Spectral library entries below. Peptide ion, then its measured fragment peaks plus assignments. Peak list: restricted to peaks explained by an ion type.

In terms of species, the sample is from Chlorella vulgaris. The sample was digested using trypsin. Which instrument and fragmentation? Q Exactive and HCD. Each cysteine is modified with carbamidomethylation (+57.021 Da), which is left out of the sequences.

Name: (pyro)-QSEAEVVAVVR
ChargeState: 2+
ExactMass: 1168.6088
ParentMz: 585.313
peaks:
  - [101.071, 46, "Imm-Q"]
  - [102.055, 66, "Imm-E"]
  - [158.093, 19, "y1-NH3"]
  - [175.119, 100, "y1"]
  - [199.071, 24, "b2"]
  - [274.186, 30, "y2"]
  - [310.105, 28, "b3-H2O"]
  - [328.114, 67, "b3"]
  - [399.150, 59, "b4"]
  - [444.292, 52, "y4"]
  - [528.192, 31, "b5"]
  - [543.360, 97, "y5"]
  - [642.429, 68, "y6"]
  - [771.475, 34, "y7"]
Probability correct: 99%

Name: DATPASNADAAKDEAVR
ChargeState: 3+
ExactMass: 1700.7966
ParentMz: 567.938
peaks:
  - [141.102, 40, "int(PA-CO)"]
  - [143.118, 8, "int(AV-CO)"]
  - [158.092, 6, "y1-NH3"]
  - [159.076, 88, "a2"]
  - [169.097, 35, "int(PA)"]
  - [171.113, 10, "int(AV)"]
  - [173.091, 8, "int(AT)"]
  - [175.119, 32, "y1"]
  - [181.096, 9, "int(TP-H2O)"]
  - [187.071, 90, "b2"]
  - [199.107, 6, "int(TP)"]
  - [202.082, 13, "int(SN)"]
  - [256.129, 12, "int(PAS)"]
  - [260.123, 6, "a3"]
  - [270.109, 6, "b3-H2O"]
  - [273.118, 10, "int(ASN)"]
  - [288.118, 27, "b3"]
  - [345.223, 15, "y3"]
  - [359.197, 7, "y6++"]
  - [370.172, 9, "int(PASN)"]
  - [388.146, 6, "int(SNAD)"]
  - [394.715, 6, "y7++"]
  - [430.235, 20, "y8++"]
  - [441.212, 9, "int(PASNA)"]
  - [472.235, 53, "y14+++"]
  - [474.267, 34, "y4"]
  - [523.265, 7, "y10++"]
  - [556.234, 16, "int(PASNAD)"]
  - [580.289, 15, "y11++"]
  - [589.293, 49, "y5"]
  - [615.295, 8, "y12-NH3++"]
  - [623.804, 61, "y12++"]
  - [650.812, 8, "y13-NH3++"]
  - [659.322, 63, "y13++"]
  - [698.841, 6, "y14-H2O++"]
  - [699.333, 15, "y14-NH3++"]
  - [707.849, 100, "y14++"]
  - [717.387, 28, "y6"]
  - [758.372, 7, "y15++"]
  - [788.425, 33, "y7"]
  - [859.463, 34, "y8"]
  - [974.487, 32, "y9"]
  - [1045.524, 20, "y10"]
  - [1159.569, 8, "y11"]
  - [1246.600, 13, "y12"]
  - [1317.645, 7, "y13"]
Probability correct: 99%

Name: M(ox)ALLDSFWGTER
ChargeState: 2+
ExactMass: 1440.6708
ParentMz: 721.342
peaks:
  - [102.055, 20, "Imm-E"]
  - [120.081, 86, "Imm-F"]
  - [155.081, 31, "b2-CH4SO"]
  - [175.119, 40, "y1"]
  - [191.085, 60, "a2"]
  - [219.080, 100, "b2"]
  - [268.164, 33, "b3-CH4SO"]
  - [304.166, 14, "y2"]
  - [332.163, 87, "b3"]
  - [462.231, 23, "y4"]
  - [648.307, 30, "y5"]
  - [795.372, 22, "y6"]
  - [882.409, 57, "y7"]
  - [997.439, 85, "y8"]
  - [1110.518, 82, "y9"]
  - [1223.599, 35, "y10"]
Probability correct: 99%